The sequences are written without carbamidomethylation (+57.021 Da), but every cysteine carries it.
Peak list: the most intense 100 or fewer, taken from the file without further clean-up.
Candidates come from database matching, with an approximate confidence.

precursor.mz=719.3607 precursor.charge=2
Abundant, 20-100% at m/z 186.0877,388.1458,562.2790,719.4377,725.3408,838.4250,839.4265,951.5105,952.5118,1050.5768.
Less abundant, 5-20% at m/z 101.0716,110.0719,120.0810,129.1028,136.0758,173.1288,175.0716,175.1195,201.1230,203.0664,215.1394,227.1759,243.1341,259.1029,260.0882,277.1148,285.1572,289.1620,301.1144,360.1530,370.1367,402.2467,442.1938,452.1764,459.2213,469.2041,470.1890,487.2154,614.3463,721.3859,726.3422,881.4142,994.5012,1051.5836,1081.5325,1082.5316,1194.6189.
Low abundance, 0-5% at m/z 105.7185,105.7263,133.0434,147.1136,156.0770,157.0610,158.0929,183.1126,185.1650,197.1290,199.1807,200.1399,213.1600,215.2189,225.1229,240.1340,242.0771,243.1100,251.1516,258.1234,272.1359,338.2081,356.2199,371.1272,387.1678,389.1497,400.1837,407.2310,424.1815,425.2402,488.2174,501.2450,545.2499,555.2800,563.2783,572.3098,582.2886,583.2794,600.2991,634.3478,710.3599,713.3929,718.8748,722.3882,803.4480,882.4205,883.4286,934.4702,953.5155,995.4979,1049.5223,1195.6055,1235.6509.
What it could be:
- SDGQVLLYCLNR (confident, 99%)
Formula: C61H100N18O20S
Calculated monoisotopic mass: 1436.7082 Da
Taxon: Gallus gallus
Assignments:
- 101.0716: immonium Q
- 133.0434: immonium C(cam)
- 136.0758: immonium Y
- 158.0929: y1-NH3
- 175.0716: a2
- 175.1195: y1
- 185.1650: VL-CO internal
- 186.0877: GQ internal
- 199.1807: LL-CO internal
- 203.0664: b2
- 213.1600: VL internal
- 227.1759: LL internal
- 242.0771: b3-H2O
- 260.0882: b3
- 272.1359: y2-NH3
- 285.1572: GQV internal
- 289.1620: y2
- 301.1144: DGQ internal
- 360.1530: a4
- 370.1367: b4-H2O
- 388.1458: b4
- 389.1497: b4 isotope
- 400.1837: DGQV internal
- 402.2467: y3
- 459.2213: a5
- 469.2041: b5-H2O
- 470.1890: b5-NH3
- 487.2154: b5
- 488.2174: b5 isotope
- 545.2499: y4-NH3
- 562.2790: y4
- 563.2783: y4 isotope
- 582.2886: b6-H2O
- 600.2991: b6
- 710.3599: precursor-H2O++
- 725.3408: y5
- 726.3422: y5 isotope
- 838.4250: y6
- 839.4265: y6 isotope
- 951.5105: y7
- 952.5118: y7 isotope
- 953.5155: y7 2nd isotope
- 1050.5768: y8
- 1051.5836: y8 isotope
- 1235.6509: y10
Another precursor seems to contribute: EILSLCSTASLSR (2+), giving b2 243.1341, b3 356.2199, y7 721.3859, y8 881.4142, y9 994.5012, y10 1081.5325, y11 1194.6189

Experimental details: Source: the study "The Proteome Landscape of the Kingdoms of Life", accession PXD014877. Experimental condition: organism: Gallus gallus; fraction: high-pH fraction 7. Protein cleavage by trypsin. Instrument: Q Exactive; fragmentation: HCD.